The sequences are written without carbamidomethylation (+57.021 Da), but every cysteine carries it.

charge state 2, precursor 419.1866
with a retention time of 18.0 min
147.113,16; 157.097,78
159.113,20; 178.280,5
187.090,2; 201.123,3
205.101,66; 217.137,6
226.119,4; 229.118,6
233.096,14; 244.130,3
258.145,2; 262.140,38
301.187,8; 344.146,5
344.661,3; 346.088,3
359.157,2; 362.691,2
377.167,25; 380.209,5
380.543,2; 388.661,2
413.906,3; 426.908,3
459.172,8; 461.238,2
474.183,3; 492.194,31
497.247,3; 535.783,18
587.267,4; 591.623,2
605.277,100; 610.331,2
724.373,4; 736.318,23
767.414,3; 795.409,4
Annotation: 147.113 y1+; 262.140 y2+; 377.167 y3+; 492.194 y4+; 605.277 y5+; 736.318 y6+; 233.096 b2+; 244.130 y2-H2O+; 359.157 y3-H2O+; 474.183 y4-H2O+; 587.267 y5-H2O+; 205.101 a2+; 201.123 int(LD-CO); 229.118 int(LD); 344.146 int(LDD); 346.088 int(DDD); 459.172 int(LDDD)
Candidate: TMLDDDK (99%)
Molecular formula: C33H56N8O15S; Monoisotopic mass: 836.3586 Da; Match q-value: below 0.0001; Observed mass: 836.359 Da; Order not shown by the fragments: none

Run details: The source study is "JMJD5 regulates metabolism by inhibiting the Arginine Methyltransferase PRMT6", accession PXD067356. Species in the dataset: Homo sapiens and Mus musculus. Experimental condition: genotype: JMJD5 catalytically dead mutant. The digesting enzyme was trypsin. Instrument = Orbitrap Fusion Lumos; fragmentation = HCD.